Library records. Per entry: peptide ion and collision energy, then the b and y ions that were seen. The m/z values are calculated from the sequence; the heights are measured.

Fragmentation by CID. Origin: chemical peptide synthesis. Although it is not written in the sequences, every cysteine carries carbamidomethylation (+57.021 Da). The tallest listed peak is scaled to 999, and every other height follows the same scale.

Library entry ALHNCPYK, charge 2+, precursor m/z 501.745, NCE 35
147.1128	8	y1
185.1284	14	b2
284.1334	4	y4++
298.6341	2	b5++
310.1761	10	y2
322.1874	81	b3
341.1549	1	y5++
347.1605	8	b6++
407.2289	48	y3
409.6843	999	y6++
428.6922	9	b7++
436.2303	27	b4
466.2263	93	y7++
567.2595	45	y4
596.2609	37	b5
681.3025	174	y5
693.3137	10	b6
818.3614	125	y6
856.3770	59	b7
931.4454	1	y7

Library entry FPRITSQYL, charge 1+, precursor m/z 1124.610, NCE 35
401.2296	119	b3
423.2238	6	y3
510.2558	30	y4
514.3137	49	b4
615.3613	54	b5
702.3933	98	b6
724.3876	31	y6
830.4519	252	b7
880.4887	999	y7
977.5414	150	y8
993.5153	474	b8

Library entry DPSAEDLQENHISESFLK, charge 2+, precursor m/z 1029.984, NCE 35
300.1190	1	b3
371.1561	4	b4
407.2653	9	y3
494.2973	45	y4
500.1987	34	b5
537.7825	1	y9++
602.3038	1	y10++
615.2256	29	b6
623.3399	15	y5
666.3331	3	y11++
675.3021	1	b12++
710.3719	117	y6
722.8752	21	y12++
728.3098	51	b7
780.3887	23	y13++
783.3394	3	b14++
823.4560	43	y7
826.8553	10	b15++
844.9099	30	y14++
856.3683	36	b8
880.4285	57	y15++
900.3896	12	b16++
923.9445	138	y16++
956.9316	42	b17++
960.5149	50	y8
972.4709	999	y17++
985.4109	39	b9
1074.5579	83	y9
1099.4539	13	b10
1203.6005	107	y10
1236.5127	36	b11
1331.6591	93	y11
1349.5968	85	b12
1436.6288	19	b13
1444.7430	61	y12
1559.7700	47	y13
1565.6714	39	b14
1652.7035	8	b15
1688.8126	17	y14
1759.8497	6	y15
1799.7719	14	b16
1846.8817	4	y16
1912.8560	16	b17

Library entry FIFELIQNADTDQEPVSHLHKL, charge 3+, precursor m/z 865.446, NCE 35
260.1969	4	y2
261.1598	33	b2
324.2030	9	y5++
397.2558	31	y3
408.2282	30	b3
417.2532	7	y7++
465.7796	23	y8++
510.3398	44	y4
530.3009	28	y9++
537.2708	104	b4
594.3302	51	y10++
647.3987	75	y5
650.3548	148	b5
702.3675	122	y12++
734.4308	199	y6
759.8810	161	y13++
763.4389	222	b6
795.3995	172	y14++
833.4992	232	y7
852.4210	428	y15++
891.4974	44	b7
916.4503	374	y16++
930.5519	61	y8
1005.5404	41	b8
1042.9999	22	b18++
1059.5946	29	y9
1076.5775	47	b9
1099.5419	56	b19++
1168.0713	999	b20++
1187.6531	26	y10
1191.6045	40	b10
1224.1318	48	y21++
1232.1188	30	b21++
1292.6521	23	b11
1302.6801	22	y11
1407.6791	32	b12
1535.7377	5	b13
1589.7919	1	y14
1664.7803	10	b14

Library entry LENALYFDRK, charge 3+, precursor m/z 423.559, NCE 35
147.1128	18	y1
152.1106	90	y2++
209.6241	5	y3++
243.1339	344	b2
283.1583	68	y4++
303.2139	110	y2
357.1768	27	b3
364.6899	106	y5++
418.2408	5	y3
421.2320	1	y6++
428.2140	35	b4
541.2980	65	b5
565.3093	181	y4
578.2933	999	y9++
704.3614	24	b6
728.3726	136	y5
841.4567	28	y6
851.4298	1	b7
912.4938	3	y7
966.4567	27	b8
1026.5367	1	y8

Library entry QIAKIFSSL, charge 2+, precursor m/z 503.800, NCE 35
219.1339	368	y2
221.1446	16	b4++
242.1499	200	b2
306.1660	632	y3
313.1870	43	b3
351.2209	13	b6++
383.2289	145	y7++
394.7369	31	b7++
438.2529	999	b8++
439.7709	64	y8++
441.2820	74	b4
453.2344	925	y4
554.3661	66	b5
566.3184	807	y5
694.4134	330	y6
701.4344	55	b6
765.4505	906	y7
788.4665	159	b7
875.4985	191	b8
878.5346	26	y8

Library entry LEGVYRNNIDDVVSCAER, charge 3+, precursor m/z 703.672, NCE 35
243.1339	94	b2
268.1183	12	y4++
300.1554	23	b3
304.1616	50	y2
359.6978	20	b6++
361.1685	23	y6++
375.1987	44	y3
399.2238	41	b4
410.7027	17	y7++
468.2162	12	y8++
473.7407	57	b8++
530.2827	136	b9++
535.2293	174	y4
562.2871	24	b5
582.2717	18	y10++
587.7962	124	b10++
622.2614	999	y5
639.2932	37	y11++
645.3097	264	b11++
694.8439	640	b12++
696.3146	123	y12++
718.3882	41	b6
721.3298	813	y6
744.3781	407	b13++
774.3652	63	y13++
787.8941	85	b14++
820.3982	124	y7
832.4312	16	b7
855.8969	234	y14++
867.9094	30	b15++
903.4280	71	b16++
905.4310	44	y15++
933.9418	322	y16++
935.4251	202	y8
946.4741	76	b8
967.9493	62	b17++
1050.4520	293	y9
1059.5582	40	b9
1163.5361	29	y10
1174.5851	6	b10
1289.6121	21	b11
1388.6804	22	b12
1487.7489	3	b13

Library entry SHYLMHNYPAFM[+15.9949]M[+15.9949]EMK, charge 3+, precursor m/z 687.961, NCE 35
204.1016	6	y3++
225.0982	128	b2
251.1264	5	b4++
278.1533	50	y2
351.1370	9	y5++
385.1761	97	b6++
388.1616	93	b3
407.1959	13	y3
424.6712	72	y6++
442.1976	585	b7++
460.1898	25	y7++
501.2456	111	b4
508.7161	499	y8++
523.7292	490	b8++
554.2313	40	y4
572.2557	156	b9++
590.2478	89	y9++
607.7742	115	b10++
632.2861	128	b5
647.2692	67	y10++
681.3084	20	b11++
701.2667	46	y5
715.7987	83	y11++
754.8261	25	b12++
769.3450	99	b6
781.3190	78	y12++
828.3438	39	b13++
837.8610	79	y13++
848.3351	115	y6
883.3879	104	b7
892.8651	144	b14++
919.3722	999	y7
919.3926	999	y14++
958.3854	91	b15++
987.9221	50	y15++
1016.4250	819	y8
1046.4513	222	b8
1143.5040	5	b9
1179.4883	75	y9
1214.5411	15	b10
1293.5312	28	y10
1361.6095	5	b11
1561.6306	1	y12

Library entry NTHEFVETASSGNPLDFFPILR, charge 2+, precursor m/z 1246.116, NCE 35
353.1568	2	b3
401.2871	6	y3
482.1994	75	b4
498.3398	303	y4
629.2678	118	b5
645.4083	235	y5
688.3721	4	y12++
728.3362	228	b6
736.3260	57	b14++
767.4066	4	y14++
792.4767	642	y6
850.3815	20	b16++
857.3788	207	b7
882.4518	16	y16++
907.5036	227	y7
958.4265	187	b8
997.4500	16	b18++
1005.5202	21	y18++
1020.5877	53	y8
1029.4636	343	b9
1070.0415	10	y19++
1102.5184	26	b20++
1116.4956	223	b10
1117.6405	999	y9
1138.5709	494	y20++
1159.0604	28	b21++
1189.0947	72	y21++
1203.5277	294	b11
1231.6833	129	y10
1260.5491	49	b12
1288.7048	517	y11
1374.5920	580	b13
1375.7368	431	y12
1462.7689	853	y13
1471.6448	35	b14
1533.8060	362	y14
1584.7289	135	b15
1634.8536	474	y15
1699.7559	308	b16
1763.8962	438	y16
1846.8242	212	b17
1862.9647	193	y17
1993.8927	341	b18

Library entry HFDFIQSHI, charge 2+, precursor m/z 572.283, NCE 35
269.1608	75	y2
274.1186	4	b4++
285.1346	274	b2
299.1714	10	y5++
356.1928	79	y3
400.1616	77	b3
430.2191	15	y7++
438.2060	18	b7++
484.2514	93	y4
503.7533	21	y8++
506.7354	999	b8++
547.2300	85	b4
597.3355	48	y5
660.3140	95	b5
744.4039	108	y6
788.3726	128	b6
859.4308	382	y7
875.4046	140	b7
1006.4993	223	y8
1012.4636	25	b8

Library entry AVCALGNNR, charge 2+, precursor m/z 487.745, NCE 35
171.1128	55	b2
175.1190	34	y1
289.1619	58	y2
322.6774	4	y6++
331.1435	241	b3
402.6927	916	y7++
403.2048	420	y3
452.2269	54	y8++
460.2263	999	y4
515.2646	609	b5
572.2861	130	b6
573.3104	354	y5
644.3475	326	y6
686.3290	43	b7
800.3719	18	b8
804.3781	253	y7
903.4465	5	y8

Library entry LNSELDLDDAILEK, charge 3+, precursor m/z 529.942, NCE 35
195.1234	1	y3++
228.1343	6	b2
276.1554	4	y2
287.1840	5	y5++
315.1663	7	b3
389.2395	7	y3
402.2109	13	y7++
444.2089	5	b4
458.7529	351	y8++
502.3235	40	y4
516.2664	17	y9++
557.2930	16	b5
573.3607	6	y5
637.3297	9	y11++
672.3199	999	b6
680.8458	23	y12++
688.3876	30	y6
785.4039	107	b7
803.4146	150	y7
900.4309	9	b8
916.4986	80	y8
1015.4578	1	b9
1031.5255	1	y9
1086.4950	1	b10
1144.6096	1	y10
1199.5790	1	b11

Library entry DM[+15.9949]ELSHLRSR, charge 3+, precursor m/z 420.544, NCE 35
175.1190	3	y1
209.6297	2	y3++
262.1510	3	y2
263.0696	77	b2
266.1717	9	y4++
334.7012	31	y5++
365.1472	4	b6++
378.2172	192	y6++
392.1122	40	b3
434.7592	269	y7++
499.2805	999	y8++
499.7398	999	b8++
505.1963	14	b4
531.3362	2	y4
543.2559	6	b9++
572.7982	15	y9++
592.2283	4	b5
668.3951	1	y5
729.2872	3	b6
755.4271	1	y6
842.3713	2	b7

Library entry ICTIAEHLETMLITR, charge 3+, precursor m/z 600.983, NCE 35
175.1190	19	y1
195.1290	10	y3++
251.6710	42	y4++
274.1220	558	b2
276.1666	161	y2
317.1913	44	y5++
367.7151	60	y6++
375.1697	195	b3
389.2507	414	y3
413.1998	178	b7++
432.2364	19	y7++
488.2537	276	b4
502.3347	354	y4
534.2631	261	b9++
557.3079	450	y9++
559.2908	220	b5
633.3752	120	y5
657.3477	933	y11++
688.3334	44	b6
713.8898	999	y12++
734.4229	287	y6
763.3913	64	b13++
825.3923	58	b7
863.4655	203	y7
938.4764	18	b8
976.5496	111	y8
1067.5190	25	b9
1113.6085	27	y9
1168.5667	9	b10